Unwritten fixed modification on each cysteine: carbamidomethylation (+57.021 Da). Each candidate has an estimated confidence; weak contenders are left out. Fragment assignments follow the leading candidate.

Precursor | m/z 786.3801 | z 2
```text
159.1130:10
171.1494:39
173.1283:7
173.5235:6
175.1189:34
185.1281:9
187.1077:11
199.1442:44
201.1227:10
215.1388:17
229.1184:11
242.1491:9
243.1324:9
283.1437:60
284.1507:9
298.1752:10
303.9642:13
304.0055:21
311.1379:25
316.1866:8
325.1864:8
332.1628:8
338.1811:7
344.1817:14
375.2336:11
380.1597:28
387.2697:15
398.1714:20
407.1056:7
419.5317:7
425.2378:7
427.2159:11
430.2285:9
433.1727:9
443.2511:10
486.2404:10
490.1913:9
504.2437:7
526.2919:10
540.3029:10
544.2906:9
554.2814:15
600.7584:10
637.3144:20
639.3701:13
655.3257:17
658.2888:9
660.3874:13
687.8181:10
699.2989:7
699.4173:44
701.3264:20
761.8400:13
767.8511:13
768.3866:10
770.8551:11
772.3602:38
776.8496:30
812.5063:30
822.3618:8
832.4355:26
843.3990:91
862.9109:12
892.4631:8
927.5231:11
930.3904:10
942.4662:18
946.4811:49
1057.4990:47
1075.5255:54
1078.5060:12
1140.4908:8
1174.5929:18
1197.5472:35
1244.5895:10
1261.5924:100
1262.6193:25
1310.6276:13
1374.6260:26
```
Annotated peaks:
175.1189 y1 +R
387.2697 y3 +LV
660.3874 y5 +CL
832.4355 y7 +GD
946.4811 y8 +N
1075.5255 y9 +E
1174.5929 y10 +V
311.1379 b2 +FY
398.1714 b3 +S
1057.4990 y9-H2O
1244.5895 y11-NH3
380.1597 b3-H2O
283.1437 a2
Likeliest peptide: FYSVENGDCLLVR (prob. 99%)
Mods: only the fixed ones
Formula: C69H106N18O22S
Monoisotopic mass: 1570.7450 Da
Error: +0.4 ppm
Matched intensity: 27%
Backbone bonds with an ion: 8 of 12
Source protein: Tubulin-specific chaperone E (TBCE, Q32KS0)
Residues: 515-527
Observed mass: 1570.746 Da
Order taken from the database: F1-Y2, G7-D8, C9-L10, L11-V12
Another precursor seems to contribute: VVIGM[+15.9949]DVAASEFYR (2+, m/z 786.89): b2 199.1442, y2 338.1811, y5 701.3264, y6 772.3602, y7 843.3990, y8 942.4662

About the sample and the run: Sampled organism(s): Bos taurus. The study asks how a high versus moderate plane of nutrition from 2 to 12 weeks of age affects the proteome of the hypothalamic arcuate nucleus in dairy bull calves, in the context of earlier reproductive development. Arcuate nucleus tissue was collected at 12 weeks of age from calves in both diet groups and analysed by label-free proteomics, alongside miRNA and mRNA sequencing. Sample conditions: material: hypothalamic arcuate nucleus. Proteolysis was carried out with trypsin. Spectra were acquired by HCD fragmentation; the instrument was Q Exactive HF.